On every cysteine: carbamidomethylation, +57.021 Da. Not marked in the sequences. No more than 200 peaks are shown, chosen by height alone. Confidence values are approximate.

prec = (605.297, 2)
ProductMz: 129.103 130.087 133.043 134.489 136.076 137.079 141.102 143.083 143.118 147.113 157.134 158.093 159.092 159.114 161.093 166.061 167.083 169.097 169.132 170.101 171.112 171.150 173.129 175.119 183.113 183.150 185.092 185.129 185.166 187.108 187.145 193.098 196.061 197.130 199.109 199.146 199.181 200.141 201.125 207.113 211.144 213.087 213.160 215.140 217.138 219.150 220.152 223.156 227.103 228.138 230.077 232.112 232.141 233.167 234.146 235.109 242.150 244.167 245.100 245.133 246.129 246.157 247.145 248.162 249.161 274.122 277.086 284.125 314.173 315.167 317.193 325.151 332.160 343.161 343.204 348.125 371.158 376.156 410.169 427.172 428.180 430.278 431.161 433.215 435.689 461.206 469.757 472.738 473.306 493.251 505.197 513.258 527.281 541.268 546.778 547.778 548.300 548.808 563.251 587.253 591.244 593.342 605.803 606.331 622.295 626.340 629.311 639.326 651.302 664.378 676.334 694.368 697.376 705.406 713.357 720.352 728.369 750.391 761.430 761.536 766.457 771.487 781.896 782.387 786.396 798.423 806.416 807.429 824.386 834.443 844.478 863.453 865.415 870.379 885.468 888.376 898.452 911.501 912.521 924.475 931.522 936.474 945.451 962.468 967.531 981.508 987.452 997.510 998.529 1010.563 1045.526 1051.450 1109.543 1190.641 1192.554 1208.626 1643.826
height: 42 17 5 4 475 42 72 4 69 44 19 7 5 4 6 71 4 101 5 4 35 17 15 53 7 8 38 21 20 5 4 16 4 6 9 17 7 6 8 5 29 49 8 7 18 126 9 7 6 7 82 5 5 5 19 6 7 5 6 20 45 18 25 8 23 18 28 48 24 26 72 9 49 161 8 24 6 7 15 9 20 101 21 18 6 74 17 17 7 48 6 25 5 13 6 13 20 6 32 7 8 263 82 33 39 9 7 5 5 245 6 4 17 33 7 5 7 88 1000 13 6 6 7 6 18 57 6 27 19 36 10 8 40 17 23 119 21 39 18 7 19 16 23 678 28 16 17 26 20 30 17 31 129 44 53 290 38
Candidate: DPYEVLCVSK
ID confidence: 0.90
Modifications: only the fixed ones | Chemical formula: C53H84N12O18S | Theoretical neutral mass: 1208.5747 Da | Bonds covered: 7 of 9 | Order not shown by the fragments: V5-L6, C7-V8
Assigned peaks: 136.076: immonium Y | 213.087: b2+ | 493.251: y4+ | 147.113: y1+ | 137.079: immonium Y M+1 | 129.103: y1-H2O+ | 185.092: a2+ | 834.443: y7+ | 705.406: y6+ | 997.510: y8+ | 234.146: y2+ | 130.087: y1-NH3+ | 547.778: y9++ | 376.156: b3+ | 505.197: b4+ | 133.043: immonium C(cam)

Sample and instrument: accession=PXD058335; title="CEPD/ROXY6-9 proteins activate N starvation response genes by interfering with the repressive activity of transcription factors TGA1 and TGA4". Organism: Arabidopsis thaliana. Recorded for this sample: strain: Col-0; material: root; treatment: biotin 150 µM, 1 h; extract: streptavidin pull-down of biotinylated proteins. The proteins had been digested by trypsin. Note that the instrument was Q Exactive HF. Where isotope peaks gave a fragment's charge, it was converted to its singly charged m/z.